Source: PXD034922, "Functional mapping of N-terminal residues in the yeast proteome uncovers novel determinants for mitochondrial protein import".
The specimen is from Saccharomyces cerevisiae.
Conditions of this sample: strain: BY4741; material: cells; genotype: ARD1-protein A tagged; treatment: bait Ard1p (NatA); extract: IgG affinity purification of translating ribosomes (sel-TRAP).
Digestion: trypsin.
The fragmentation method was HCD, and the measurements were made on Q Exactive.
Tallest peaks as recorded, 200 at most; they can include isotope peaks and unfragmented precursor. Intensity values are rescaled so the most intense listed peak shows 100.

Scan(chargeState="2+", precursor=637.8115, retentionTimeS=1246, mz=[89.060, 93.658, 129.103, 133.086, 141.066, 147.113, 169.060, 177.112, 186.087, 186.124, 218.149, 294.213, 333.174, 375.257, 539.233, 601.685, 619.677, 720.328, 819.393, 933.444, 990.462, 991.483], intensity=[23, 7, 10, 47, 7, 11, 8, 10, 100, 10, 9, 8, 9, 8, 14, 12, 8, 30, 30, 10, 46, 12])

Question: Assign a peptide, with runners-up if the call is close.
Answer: ANVGNVQQMDAK [99%]

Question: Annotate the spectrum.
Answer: 186.087 is b2 | 990.462 is y9 | 819.393 is y7 | 720.328 is y6 | 147.113 is y1 | 933.444 is y8 | 129.103 is y1-H2O | 333.174 is y3 | 218.149 is y2 | 169.060 is b2-NH3

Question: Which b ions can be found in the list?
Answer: b2.

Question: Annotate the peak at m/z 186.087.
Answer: m/z 186.087 = b2; the first 2 residues (AN), charge 1+.

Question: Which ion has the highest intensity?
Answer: m/z 186.087 represents b2, namely the first 2 residues (AN), charge 1+.

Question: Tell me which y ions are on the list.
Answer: y1, y2, y3, y6, y7, y8 and y9.